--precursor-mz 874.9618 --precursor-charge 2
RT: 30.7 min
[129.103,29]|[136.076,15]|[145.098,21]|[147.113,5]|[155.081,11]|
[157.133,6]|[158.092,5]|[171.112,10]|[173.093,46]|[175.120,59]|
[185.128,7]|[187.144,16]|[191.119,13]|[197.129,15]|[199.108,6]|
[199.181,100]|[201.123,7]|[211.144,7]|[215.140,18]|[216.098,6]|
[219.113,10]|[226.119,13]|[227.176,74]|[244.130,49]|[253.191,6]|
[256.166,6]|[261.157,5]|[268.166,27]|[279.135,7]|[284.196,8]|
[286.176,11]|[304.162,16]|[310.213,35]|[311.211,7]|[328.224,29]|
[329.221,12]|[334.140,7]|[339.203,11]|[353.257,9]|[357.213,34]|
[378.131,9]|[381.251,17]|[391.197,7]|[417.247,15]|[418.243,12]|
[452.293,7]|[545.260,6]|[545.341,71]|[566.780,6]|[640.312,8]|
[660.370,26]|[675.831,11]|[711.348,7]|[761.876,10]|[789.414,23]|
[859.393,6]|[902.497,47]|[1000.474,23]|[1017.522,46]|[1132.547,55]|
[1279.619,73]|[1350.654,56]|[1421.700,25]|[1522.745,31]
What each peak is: 145.098: int TA-CO; 155.081: int TA-H2O; 158.092: y1-NH3; 173.093: int TA; 175.120: y1; 187.144: int LT-CO; 191.119: int AF-CO; 197.129: int LT-H2O; 199.181: a2; 215.140: int LT; 219.113: int AF; 227.176: b2; 244.130: int DK; 268.166: int LTA-H2O; 286.176: int LTA; 304.162: y2; 310.213: b3-H2O; 328.224: b3; 334.140: int AFD; 357.213: int DKI; 378.131: int FDD; 381.251: b4-H2O; 391.197: int TAAF; 417.247: y3; 545.341: y4; 566.780: y9²⁺; 640.312: y10²⁺; 660.370: y5; 675.831: y11²⁺; 711.348: y12²⁺; 761.876: y13²⁺; 789.414: y6; 902.497: y7; 1017.522: y8; 1132.547: y9; 1279.619: y10; 1350.654: y11; 1421.700: y12; 1522.745: y13
Peptide: ILTAAFDDLEDKIER
Assignment confidence: 99%
Mods: none | Formula: C77H125N19O27 | Calculated mass: 1747.8992 Da | Precursor error: +5.6 ppm | Share of listed intensity explained: 83% | Protein: CHASE3 domain-containing protein (NITMOv2_4532, A0A0K2GJ01) | Observed mass: 1747.909 Da | Order taken from the database: none

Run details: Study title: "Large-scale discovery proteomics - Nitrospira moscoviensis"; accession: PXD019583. Derived from Nitrospira moscoviensis. Experimental condition: strain: M-1; genome: NZ_CP011801.1; material: cells; medium: NOB mineral salts medium with nitrite; setting: membrane bioreactor, steady state; extract: membrane protein fraction (DDM solubilised). The sample was digested using trypsin. Instrument of acquisition: Q Exactive.